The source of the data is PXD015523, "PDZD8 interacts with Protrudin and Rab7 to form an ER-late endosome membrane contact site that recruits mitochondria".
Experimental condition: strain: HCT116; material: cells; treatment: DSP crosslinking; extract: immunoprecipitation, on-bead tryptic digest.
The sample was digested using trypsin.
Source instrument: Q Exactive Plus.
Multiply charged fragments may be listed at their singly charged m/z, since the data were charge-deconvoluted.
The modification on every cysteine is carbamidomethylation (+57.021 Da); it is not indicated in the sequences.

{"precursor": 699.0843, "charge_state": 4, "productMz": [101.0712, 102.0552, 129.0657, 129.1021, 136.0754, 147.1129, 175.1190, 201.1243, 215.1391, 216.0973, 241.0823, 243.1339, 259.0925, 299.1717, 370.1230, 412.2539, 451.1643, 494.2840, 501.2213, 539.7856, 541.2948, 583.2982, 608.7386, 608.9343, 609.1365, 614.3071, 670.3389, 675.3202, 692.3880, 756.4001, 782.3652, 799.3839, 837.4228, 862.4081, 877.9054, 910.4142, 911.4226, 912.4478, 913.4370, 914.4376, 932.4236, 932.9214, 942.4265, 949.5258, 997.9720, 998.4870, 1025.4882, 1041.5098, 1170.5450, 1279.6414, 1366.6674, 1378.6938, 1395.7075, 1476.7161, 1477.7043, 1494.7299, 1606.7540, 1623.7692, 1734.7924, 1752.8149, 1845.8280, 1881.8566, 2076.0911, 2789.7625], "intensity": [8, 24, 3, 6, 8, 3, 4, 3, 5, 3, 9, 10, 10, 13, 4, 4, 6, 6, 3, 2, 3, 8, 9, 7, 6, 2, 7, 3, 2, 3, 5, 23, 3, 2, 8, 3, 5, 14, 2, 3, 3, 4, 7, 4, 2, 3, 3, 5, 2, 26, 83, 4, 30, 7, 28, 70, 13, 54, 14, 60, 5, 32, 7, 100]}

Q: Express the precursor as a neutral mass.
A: Result 2792.308 Da; calc: (m/z − 1.00728) × 4.

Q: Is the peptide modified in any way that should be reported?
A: The answer is no.

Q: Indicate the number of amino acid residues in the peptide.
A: Length: 23 residues.

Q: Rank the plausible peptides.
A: LGQLEEELEEEQSNSELLNDRYR
P(correct): 0.99

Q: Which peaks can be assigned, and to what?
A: 175.12 (y1 +R); 494.28 (y3 +RY); 949.53 (y7); 539.79 (y8(2+) +E); 583.30 (y9(2+) +S); 1279.64 (y10 +N); 1366.67 (y11 +S); 1494.73 (y12 +Q); 1623.77 (y13 +E); 1752.81 (y14 +E); 1881.86 (y15 +E); 997.97 (y16(2+) +L); 299.17 (b3 +LGQ); 412.25 (b4 +L); 541.29 (b5 +E); 670.34 (b6 +E); 799.38 (b7 +E); 1041.51 (b9 +LE); 1170.55 (b10 +E); 675.32 (y11-NH3(2+)); 1476.72 (y12-H2O); 1477.70 (y12-NH3); 1606.75 (y13-NH3); 1734.79 (y14-H2O); 932.42 (y15-H2O(2+)); 932.92 (y15-NH3(2+)); 782.37 (b7-NH3); 215.14 (int(LE-CO)); 216.10 (int(QS)); 241.08 (int(EE-H2O)); 243.13 (int(LE)); 259.09 (int(EE)); 501.22 (int(LEEE)); 101.07 (imm(Q)); 102.06 (imm(E)); 136.08 (imm(Y))

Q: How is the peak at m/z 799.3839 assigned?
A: Identity of m/z 799.3839: b7 - the first 7 residues (LGQLEEE), charge 1+.